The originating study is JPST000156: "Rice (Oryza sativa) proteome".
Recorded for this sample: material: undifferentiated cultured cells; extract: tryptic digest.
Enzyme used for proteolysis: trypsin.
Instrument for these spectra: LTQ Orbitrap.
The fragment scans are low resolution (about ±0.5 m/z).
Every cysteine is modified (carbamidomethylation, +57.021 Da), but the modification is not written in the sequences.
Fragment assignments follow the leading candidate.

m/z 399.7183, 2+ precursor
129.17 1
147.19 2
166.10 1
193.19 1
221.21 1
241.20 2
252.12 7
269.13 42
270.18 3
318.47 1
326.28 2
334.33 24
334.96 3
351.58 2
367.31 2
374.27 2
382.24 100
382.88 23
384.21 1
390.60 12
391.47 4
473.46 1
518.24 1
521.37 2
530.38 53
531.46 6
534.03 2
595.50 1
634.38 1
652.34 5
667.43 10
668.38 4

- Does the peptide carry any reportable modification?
  No, nothing to report.

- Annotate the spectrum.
    147.19 y1+
  530.38 y6+
  667.43 y7+
  334.33 y7++
  269.13 b2+
  652.34 b7+
  252.12 b2-NH3+
  241.20 a2+
  390.60 precursor-H2O++
  531.46 y6+ 13C
  668.38 y7+ 13C

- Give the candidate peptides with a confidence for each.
  1. MHGVAGVK: 99%

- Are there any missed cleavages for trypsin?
  Zero missed sites.

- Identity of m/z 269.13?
  The identity of the m/z 269.13 peak is b2+: the first 2 residues (MH), charge 1+.

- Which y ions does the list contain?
  y1, y6 and y7.